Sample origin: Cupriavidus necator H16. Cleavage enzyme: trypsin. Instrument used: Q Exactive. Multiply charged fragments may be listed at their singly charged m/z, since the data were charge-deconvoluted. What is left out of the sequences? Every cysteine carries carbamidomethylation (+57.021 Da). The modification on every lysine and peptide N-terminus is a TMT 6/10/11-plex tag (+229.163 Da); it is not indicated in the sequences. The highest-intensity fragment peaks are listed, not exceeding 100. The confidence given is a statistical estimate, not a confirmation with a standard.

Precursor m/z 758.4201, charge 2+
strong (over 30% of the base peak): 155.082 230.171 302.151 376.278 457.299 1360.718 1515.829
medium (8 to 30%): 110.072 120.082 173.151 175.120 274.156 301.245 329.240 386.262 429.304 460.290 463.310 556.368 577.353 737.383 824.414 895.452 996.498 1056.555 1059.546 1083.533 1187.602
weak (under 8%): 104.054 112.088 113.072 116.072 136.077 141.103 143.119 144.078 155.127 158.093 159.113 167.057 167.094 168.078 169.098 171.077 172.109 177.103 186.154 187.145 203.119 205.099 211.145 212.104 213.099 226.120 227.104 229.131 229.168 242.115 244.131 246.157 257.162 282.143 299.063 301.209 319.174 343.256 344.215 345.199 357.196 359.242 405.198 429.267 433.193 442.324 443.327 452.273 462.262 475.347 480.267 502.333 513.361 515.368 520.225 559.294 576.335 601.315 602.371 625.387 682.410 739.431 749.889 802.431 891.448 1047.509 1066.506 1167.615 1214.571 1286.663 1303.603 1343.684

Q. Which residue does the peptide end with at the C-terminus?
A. Arginine [R].

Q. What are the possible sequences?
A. VGAPAGGTTDTLAR - very high, 99%

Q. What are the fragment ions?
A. y1 175.12, y2 246.16, y3 359.24, y4 460.29, y9 891.45, y11 1059.55, y13 1187.60, b1 329.24, b2 386.26, b3 457.30, b5 625.39, b6 682.41, b7 739.43, b10 1056.56, y1-NH3 158.09, y2-NH3 229.13, a1 301.25, a3 429.30, precursor 1515.83, internal-GAP 226.12, imm. R-NH3 112.09, intact tag 230.17

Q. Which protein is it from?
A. Probable extra-cytoplasmic solute receptor (H16_B0053, Q0K565), residues 60 to 73.